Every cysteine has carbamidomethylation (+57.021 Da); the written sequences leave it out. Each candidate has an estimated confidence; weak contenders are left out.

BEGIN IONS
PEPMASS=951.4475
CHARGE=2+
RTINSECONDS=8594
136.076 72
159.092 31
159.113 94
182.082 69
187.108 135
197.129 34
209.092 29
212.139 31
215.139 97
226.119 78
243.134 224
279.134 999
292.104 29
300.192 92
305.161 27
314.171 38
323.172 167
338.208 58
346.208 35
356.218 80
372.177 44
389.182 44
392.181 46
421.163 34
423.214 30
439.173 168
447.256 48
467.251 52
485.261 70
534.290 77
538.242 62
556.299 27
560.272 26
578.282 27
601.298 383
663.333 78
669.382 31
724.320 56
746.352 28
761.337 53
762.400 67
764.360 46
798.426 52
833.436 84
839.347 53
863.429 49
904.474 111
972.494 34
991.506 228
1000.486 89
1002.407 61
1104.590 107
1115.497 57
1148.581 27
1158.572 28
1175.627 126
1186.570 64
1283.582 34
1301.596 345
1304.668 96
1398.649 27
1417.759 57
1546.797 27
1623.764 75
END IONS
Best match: SVIYDWVHWDPPQPY
Est. probability: 99%
Modifications: none; Formula: C93H120N20O24; Calculated monoisotopic mass: 1900.8784 Da; Intensity explained: 58%; Backbone bonds with an ion: 11 of 14; From protein: 1,4-alpha-glucan branching enzyme (gbe1b, A0A8C4IFP1); Location: 156-170; Species: Dicentrarchus labrax; Precursor neutral mass: 1900.880 Da; Termini: one end was not made by the enzyme
Assigned peaks: imm. Y = 136.076 | imm. W = 159.092 | a2 = 159.113 | y1 = 182.082 | b2 = 187.108 | PQ internal = 226.119 | y2 = 279.134 | b3 = 300.192 | PPQ internal = 323.172 | y3-18 = 389.182 | IYD internal = 392.181 | WVH internal = 423.214 | HWD internal = 439.173 | DWVH internal = 538.242 | b5-18 = 560.272 | b5 = 578.282 | y5 = 601.298 | b6-18 = 746.352 | b6 = 764.360 | b7 = 863.429 | a8 = 972.494 | b8 = 1000.486 | a9 = 1158.572 | b9 = 1186.570 | b10-18 = 1283.582 | b10 = 1301.596 | b11 = 1398.649 | b13 = 1623.764

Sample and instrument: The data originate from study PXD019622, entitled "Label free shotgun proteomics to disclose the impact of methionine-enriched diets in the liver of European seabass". Derived from Dicentrarchus labrax. Experimental condition: material: liver; time: 85 days of feeding. Protease for the digest: trypsin. Instrument = Q Exactive.